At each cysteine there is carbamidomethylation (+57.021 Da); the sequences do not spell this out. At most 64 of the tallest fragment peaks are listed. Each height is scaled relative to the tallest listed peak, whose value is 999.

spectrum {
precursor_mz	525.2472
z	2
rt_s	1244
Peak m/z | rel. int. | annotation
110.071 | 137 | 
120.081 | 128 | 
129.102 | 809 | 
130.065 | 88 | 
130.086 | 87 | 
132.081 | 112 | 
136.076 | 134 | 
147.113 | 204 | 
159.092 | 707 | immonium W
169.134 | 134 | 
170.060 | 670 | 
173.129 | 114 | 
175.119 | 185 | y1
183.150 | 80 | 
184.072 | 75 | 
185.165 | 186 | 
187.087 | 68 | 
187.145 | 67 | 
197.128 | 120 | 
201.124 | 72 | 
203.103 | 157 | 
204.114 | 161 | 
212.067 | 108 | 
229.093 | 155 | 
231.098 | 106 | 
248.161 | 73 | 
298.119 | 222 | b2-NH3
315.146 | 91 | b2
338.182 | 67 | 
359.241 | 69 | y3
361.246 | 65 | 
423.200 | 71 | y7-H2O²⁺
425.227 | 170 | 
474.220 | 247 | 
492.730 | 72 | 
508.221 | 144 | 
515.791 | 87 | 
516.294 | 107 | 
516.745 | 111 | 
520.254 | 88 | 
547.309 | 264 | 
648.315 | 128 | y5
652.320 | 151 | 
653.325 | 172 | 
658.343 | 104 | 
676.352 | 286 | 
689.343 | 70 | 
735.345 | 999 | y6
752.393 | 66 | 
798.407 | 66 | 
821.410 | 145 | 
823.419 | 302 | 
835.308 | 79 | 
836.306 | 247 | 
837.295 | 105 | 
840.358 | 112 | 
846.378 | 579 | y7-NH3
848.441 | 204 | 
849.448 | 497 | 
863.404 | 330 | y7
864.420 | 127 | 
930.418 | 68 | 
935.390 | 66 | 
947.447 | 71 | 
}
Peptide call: WQSCEALR (0.99)
Calculated mass: 1048.4760 Da | Mass error: +3.6 ppm | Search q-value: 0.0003 | Precursor neutral mass: 1048.480 Da

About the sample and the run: The sample derives from Mus musculus. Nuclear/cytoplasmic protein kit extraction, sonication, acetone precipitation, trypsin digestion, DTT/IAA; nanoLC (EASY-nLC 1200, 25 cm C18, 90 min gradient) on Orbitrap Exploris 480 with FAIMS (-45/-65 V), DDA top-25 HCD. Sample details: material: primary myoblasts; genotype: floxed control (Tnf flox); time: 2 days differentiation; extract: cytoplasmic protein fraction. The proteins were cleaved with trypsin. Instrument and fragmentation method: Orbitrap Exploris 480, HCD.